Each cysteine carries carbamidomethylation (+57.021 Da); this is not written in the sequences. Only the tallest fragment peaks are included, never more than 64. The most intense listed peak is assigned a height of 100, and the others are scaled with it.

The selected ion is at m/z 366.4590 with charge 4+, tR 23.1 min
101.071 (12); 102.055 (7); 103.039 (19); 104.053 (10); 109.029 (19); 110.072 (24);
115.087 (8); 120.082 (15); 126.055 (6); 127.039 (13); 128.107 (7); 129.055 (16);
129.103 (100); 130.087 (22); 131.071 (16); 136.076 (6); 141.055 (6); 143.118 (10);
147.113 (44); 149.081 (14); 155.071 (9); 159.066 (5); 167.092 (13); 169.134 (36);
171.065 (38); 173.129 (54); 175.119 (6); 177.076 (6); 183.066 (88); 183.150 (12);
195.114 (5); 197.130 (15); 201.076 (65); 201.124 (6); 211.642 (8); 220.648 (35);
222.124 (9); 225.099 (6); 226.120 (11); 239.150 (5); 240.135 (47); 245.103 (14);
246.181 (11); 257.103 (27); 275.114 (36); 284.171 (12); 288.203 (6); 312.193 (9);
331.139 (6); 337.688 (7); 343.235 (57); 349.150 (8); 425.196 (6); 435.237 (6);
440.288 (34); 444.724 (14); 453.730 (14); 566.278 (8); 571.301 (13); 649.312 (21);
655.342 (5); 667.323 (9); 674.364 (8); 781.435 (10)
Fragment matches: a1 (102.055), imm M (104.053), imm H (110.072), y1-18 (129.103), y1-17 (130.087), y1 (147.113), y4^2 (220.648), b2-18 (240.135), y2 (246.181), y6-17^2 (312.193), b6-18^2 (337.688), y3 (343.235), PISH internal (435.237), y4 (440.288), b8-18^2 (453.730), PISHM internal (566.278), PISHMT internal (667.323), b6-18 (674.364)
Assignment: EKPISHMTVPPVK (probable)
Chemical formula: C66H111N17O18S; Precursor mass error: +3.8 ppm; Matched intensity: 38%; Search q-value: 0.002; Protein: Blue copper protein (BCB, Q07488); Location: 82-94; Residues the ladder does not order: E1-V9

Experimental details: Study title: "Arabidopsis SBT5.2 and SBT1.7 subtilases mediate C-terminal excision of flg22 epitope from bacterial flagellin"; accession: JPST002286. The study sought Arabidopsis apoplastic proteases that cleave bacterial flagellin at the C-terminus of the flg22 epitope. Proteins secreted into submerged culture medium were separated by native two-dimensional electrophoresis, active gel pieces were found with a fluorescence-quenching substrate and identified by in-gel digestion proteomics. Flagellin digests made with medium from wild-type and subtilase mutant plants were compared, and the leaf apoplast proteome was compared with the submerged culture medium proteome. Sample details: organism: Arabidopsis thaliana; strain: Columbia; material: submerged culture medium; genotype: wild type; medium: B5 liquid medium with 1% sucrose; extract: Lys-C/trypsin digest. The digest was prepared with trypsin. Run on Q Exactive, fragmented with HCD.